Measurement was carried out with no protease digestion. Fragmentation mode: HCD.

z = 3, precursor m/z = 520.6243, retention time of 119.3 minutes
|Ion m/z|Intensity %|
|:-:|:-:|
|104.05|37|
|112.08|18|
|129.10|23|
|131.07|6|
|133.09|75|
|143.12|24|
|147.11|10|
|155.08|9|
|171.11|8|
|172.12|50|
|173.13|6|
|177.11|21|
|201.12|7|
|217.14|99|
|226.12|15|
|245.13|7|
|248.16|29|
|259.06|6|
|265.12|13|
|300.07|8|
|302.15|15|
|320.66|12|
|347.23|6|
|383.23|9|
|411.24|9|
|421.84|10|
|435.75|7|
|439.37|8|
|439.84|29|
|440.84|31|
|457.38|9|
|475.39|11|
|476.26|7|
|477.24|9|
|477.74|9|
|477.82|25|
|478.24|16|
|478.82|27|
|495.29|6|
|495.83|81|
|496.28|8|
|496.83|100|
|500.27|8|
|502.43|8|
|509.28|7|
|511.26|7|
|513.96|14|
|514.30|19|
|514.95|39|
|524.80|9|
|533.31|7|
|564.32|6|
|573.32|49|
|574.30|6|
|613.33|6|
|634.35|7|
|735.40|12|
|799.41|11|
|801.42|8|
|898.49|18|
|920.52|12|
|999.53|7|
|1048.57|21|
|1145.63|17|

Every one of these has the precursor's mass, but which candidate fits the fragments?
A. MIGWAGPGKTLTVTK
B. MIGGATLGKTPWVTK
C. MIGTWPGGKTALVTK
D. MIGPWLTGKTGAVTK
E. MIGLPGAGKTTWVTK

Option E. Ion matches (b and y): 5 for A, 6 for B, 5 for C, 6 for D and 14 for E.

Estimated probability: 0.99
Matched peaks: 147.11: y1+, 248.16: y2+, 347.23: y3+, 533.31: y4+, 634.35: y5+, 735.40: y6+, 920.52: y8+, 496.28: y9++, 1048.57: y10+, 524.80: y10++, 1145.63: y11+, 573.32: y11++, 245.13: b2+, 302.15: b3+, 129.10: y1-H2O+, 564.32: y11-H2O++, 217.14: a2+, 514.95: p-NH3+++, 226.12: internal PGA, 411.24: internal PGAGK, 104.05: imm(M)